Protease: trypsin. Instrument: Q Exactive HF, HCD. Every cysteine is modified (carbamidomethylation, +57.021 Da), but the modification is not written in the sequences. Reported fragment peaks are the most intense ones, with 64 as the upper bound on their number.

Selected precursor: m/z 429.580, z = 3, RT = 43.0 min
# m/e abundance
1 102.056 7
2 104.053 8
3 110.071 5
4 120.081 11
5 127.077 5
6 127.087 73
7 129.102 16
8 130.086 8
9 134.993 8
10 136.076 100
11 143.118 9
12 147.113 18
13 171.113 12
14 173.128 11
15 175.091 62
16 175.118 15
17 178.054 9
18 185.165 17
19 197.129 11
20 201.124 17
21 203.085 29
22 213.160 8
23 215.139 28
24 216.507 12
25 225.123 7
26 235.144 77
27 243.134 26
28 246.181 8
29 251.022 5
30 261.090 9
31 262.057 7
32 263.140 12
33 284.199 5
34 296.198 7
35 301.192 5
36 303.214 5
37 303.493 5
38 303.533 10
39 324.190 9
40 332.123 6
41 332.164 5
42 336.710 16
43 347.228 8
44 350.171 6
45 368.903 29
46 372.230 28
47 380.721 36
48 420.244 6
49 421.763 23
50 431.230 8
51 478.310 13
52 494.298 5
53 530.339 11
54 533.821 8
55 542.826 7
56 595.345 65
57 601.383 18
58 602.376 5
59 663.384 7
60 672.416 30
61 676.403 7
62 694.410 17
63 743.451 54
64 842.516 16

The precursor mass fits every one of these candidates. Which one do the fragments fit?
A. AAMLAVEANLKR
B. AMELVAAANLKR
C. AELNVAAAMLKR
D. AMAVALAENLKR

Answer: B (AMELVAAANLKR). b and y ions that find a matching peak: 5 for A, 15 for B, 3 for C and 5 for D.

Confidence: firm
Matched peaks:
mz,ion
102.056,Imm-E
104.053,Imm-M
175.091,a2
175.118,y1
203.085,b2
284.199,int(LVA)
301.192,y5++
303.214,y2
332.123,b3
336.710,y6++
372.230,y7++
421.763,y8++
478.310,y9++
530.339,y4
533.821,y10-H2O++
542.826,y10++
601.383,y5
672.416,y6
743.451,y7
842.516,y8